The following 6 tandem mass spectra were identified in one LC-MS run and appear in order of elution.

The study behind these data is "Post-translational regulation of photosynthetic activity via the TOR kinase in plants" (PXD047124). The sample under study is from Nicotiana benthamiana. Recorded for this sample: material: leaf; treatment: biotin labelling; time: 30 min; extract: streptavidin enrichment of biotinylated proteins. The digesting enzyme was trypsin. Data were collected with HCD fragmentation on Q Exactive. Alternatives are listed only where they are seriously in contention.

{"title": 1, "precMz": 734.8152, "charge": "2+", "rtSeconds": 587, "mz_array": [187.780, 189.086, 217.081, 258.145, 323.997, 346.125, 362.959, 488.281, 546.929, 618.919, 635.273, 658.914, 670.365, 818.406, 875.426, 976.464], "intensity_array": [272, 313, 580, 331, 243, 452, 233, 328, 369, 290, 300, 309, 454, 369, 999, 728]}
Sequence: SEEM[Oxidation]TGDNTNVQK, 0.99
Calculated monoisotopic mass: 1467.6148 Da
Error: +0.7 ppm
Explained peaks: 488.281 y4 | 818.406 y7 +DNT | 875.426 y8 +G | 976.464 y9 +T | 217.081 b2 +SE | 346.125 b3 +E | 258.145 y2-NH3 | 189.086 a2

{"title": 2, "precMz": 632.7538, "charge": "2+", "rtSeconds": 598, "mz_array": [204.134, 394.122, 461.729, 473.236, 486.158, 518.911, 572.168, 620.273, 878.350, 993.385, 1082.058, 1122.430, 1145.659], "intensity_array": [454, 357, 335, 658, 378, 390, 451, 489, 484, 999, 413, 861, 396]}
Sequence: AAEDEEM[Oxidation]GPDGK, 0.99
Calculated monoisotopic mass: 1263.4925 Da
Error: +0.4 ppm
Explained peaks: 204.134 y2 +GK | 473.236 y5 +GPD | 620.273 y6 +M[Oxidation] | 878.350 y8 +EE | 993.385 y9 +D | 1122.430 y10 +E

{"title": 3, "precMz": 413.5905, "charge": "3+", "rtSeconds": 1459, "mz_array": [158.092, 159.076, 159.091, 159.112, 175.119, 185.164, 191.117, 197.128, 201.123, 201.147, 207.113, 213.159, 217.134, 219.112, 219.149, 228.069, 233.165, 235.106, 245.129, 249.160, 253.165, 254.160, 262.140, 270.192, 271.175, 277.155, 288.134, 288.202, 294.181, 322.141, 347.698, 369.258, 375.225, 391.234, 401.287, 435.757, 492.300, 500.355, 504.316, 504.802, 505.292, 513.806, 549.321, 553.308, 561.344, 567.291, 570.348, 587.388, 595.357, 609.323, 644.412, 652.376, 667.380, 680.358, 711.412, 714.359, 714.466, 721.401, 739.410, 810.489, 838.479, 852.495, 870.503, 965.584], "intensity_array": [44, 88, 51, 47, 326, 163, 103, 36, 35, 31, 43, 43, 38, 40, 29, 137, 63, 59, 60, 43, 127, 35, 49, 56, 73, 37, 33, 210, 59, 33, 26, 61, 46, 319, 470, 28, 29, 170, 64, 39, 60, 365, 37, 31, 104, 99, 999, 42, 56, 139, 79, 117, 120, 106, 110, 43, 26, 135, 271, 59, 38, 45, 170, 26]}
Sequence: VLRPEGSVILR, 0.99
Calculated monoisotopic mass: 1237.7507 Da
Error: -0.8 ppm
Explained peaks: 175.119 y1 +R | 288.202 y2 +L | 401.287 y3 +I | 201.147 y3++ | 500.355 y4 +V | 587.388 y5 +S | 644.412 y6 +G | 870.503 y8 +PE | 435.757 y8++ | 513.806 y9++ +R | 570.348 y10++ +L | 213.159 b2 +VL | 369.258 b3 +R | 595.357 b5 +PE | 652.376 b6 +G | 739.410 b7 +S | 838.479 b8 +V | 158.092 y1-NH3 | 270.192 y2-H2O | 271.175 y2-NH3 | 852.495 y8-H2O | 504.802 y9-H2O++ | 505.292 y9-NH3++ | 561.344 y10-H2O++ | 721.401 b7-H2O | 185.164 a2 | 711.412 a7 | 254.160 internal RP

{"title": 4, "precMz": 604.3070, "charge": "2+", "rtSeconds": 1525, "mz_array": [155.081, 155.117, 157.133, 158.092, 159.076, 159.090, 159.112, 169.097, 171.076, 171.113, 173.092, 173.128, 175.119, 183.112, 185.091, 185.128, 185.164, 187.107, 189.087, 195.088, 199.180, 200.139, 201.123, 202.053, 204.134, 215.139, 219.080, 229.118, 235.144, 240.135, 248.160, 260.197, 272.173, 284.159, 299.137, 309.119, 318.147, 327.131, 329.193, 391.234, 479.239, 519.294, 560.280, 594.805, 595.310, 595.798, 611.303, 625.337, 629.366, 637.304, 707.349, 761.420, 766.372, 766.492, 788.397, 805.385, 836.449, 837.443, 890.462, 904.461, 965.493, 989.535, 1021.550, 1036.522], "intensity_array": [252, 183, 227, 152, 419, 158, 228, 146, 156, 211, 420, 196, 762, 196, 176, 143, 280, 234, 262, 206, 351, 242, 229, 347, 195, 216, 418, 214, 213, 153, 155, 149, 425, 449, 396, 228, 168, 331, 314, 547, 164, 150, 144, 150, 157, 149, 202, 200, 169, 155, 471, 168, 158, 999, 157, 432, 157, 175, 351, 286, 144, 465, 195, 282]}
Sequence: AM[Oxidation]VELEGAPFK, 0.99
Calculated monoisotopic mass: 1206.5955 Da
Error: +3.3 ppm
Explained peaks: 391.234 y3 +PFK | 519.294 y5 +GA | 761.420 y7 +LE | 890.462 y8 +E | 989.535 y9 +V | 219.080 b2 +AM[Oxidation] | 318.147 b3 +V | 560.280 b5 +EL | 155.081 b2-CH4SO | 595.798 precursor-NH3++

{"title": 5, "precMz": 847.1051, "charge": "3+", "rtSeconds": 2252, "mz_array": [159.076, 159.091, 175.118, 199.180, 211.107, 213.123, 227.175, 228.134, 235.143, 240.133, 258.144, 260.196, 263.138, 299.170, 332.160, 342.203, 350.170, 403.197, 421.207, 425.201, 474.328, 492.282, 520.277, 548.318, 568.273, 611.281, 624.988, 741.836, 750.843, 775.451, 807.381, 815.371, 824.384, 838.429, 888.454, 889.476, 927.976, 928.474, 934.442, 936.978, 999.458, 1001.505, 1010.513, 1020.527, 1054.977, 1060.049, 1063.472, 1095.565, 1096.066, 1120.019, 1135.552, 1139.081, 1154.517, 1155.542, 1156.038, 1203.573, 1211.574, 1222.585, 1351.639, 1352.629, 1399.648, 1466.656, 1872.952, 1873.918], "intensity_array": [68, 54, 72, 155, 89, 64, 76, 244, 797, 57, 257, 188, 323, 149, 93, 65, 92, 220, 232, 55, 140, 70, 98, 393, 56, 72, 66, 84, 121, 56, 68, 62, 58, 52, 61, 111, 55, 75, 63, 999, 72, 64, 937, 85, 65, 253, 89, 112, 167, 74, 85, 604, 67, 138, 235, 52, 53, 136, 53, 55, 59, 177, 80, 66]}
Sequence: YVSAVFPTGTEELRGDEVDTIIK, 0.90
Calculated monoisotopic mass: 2538.2853 Da
Error: +3.2 ppm
Explained peaks: 260.196 y2 +IK | 474.328 y4 +TI | 888.454 y16++ | 1872.952 y17 +P | 936.978 y17++ | 1010.513 y18++ +F | 1060.049 y19++ +V | 1095.565 y20++ +A | 1139.081 y21++ +S | 263.138 b2 +YV | 350.170 b3 +S | 421.207 b4 +A | 520.277 b5 +V | 927.976 y17-H2O++ | 928.474 y17-NH3++ | 1001.505 y18-H2O++ | 332.160 b3-H2O | 403.197 b4-H2O | 235.143 a2 | 492.282 a5 | 159.076 internal SA | 199.180 internal II-CO | 227.175 internal II | 240.133 internal VSA-H2O | 258.144 internal VSA | 1096.066 y20++ M+1

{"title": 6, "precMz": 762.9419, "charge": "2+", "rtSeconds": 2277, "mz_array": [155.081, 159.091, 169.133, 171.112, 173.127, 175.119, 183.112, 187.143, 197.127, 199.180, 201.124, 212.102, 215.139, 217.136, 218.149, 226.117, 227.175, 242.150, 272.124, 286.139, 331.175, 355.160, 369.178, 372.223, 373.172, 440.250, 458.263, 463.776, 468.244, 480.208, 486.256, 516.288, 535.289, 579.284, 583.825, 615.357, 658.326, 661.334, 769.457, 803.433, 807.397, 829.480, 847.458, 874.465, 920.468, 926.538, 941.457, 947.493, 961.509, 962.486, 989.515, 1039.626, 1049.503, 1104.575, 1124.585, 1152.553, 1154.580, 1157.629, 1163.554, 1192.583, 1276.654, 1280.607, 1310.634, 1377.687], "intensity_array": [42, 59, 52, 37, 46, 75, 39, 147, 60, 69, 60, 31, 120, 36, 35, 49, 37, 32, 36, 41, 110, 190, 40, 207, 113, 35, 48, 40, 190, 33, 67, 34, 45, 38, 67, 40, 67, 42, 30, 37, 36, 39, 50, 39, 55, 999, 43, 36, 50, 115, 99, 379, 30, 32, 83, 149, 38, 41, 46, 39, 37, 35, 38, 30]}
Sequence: GDVTILPTLVINNR, 0.99
Calculated monoisotopic mass: 1523.8671 Da
Error: +1.4 ppm
Explained peaks: 175.119 y1 +R | 516.288 y4 +INN | 615.357 y5 +V | 926.538 y8 +PTL | 463.776 y8++ | 1039.626 y9 +L | 272.124 b3 +GDV | 373.172 b4 +T | 486.256 b5 +I | 355.160 b4-H2O | 468.244 b5-H2O | 458.263 a5 | 173.127 internal VT-CO | 183.112 internal VT-H2O | 187.143 internal TI-CO | 197.127 internal TI-H2O | 199.180 internal IL-CO | 201.124 internal VT | 215.139 internal TI | 227.175 internal IL